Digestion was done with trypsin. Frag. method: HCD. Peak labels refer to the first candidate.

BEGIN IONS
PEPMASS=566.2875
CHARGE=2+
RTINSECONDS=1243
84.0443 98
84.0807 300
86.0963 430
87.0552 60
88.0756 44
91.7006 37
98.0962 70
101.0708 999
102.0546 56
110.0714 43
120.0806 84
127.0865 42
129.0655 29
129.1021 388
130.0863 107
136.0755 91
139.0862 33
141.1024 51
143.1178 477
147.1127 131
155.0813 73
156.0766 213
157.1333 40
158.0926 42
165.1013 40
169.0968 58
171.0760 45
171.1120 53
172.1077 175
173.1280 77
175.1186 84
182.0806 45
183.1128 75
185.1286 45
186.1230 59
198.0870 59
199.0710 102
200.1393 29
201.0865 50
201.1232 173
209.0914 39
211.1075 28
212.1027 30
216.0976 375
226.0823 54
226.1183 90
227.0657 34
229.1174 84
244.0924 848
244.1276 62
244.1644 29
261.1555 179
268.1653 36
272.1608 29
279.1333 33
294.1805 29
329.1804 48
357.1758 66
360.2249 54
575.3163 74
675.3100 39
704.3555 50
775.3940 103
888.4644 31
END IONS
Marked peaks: E-H2O immonium at 84.0443, K-NH3 immonium at 84.0807, L/I immonium at 86.0963, N immonium at 87.0552, a1 at 101.0708, E immonium at 102.0546, b1 at 129.0655, y1-H2O at 129.1021, y1-NH3 at 130.0863, y1 at 147.1127, int(IA-CO) at 157.1333, int(IA) at 185.1286, int(AE) at 201.0865, int(DI-CO) at 201.1232, a2 at 216.0976, b2-H2O at 226.0823, int(DI) at 229.1174, b2 at 244.0924, y2-NH3 at 244.1276, y2 at 261.1555, a3 at 329.1804, b3 at 357.1758, y3 at 360.2249, y5 at 575.3163, y6 at 704.3555, y7 at 775.3940
Putative peptide: [Carbamidomethyl]-ADIAESQVNK, probability 80%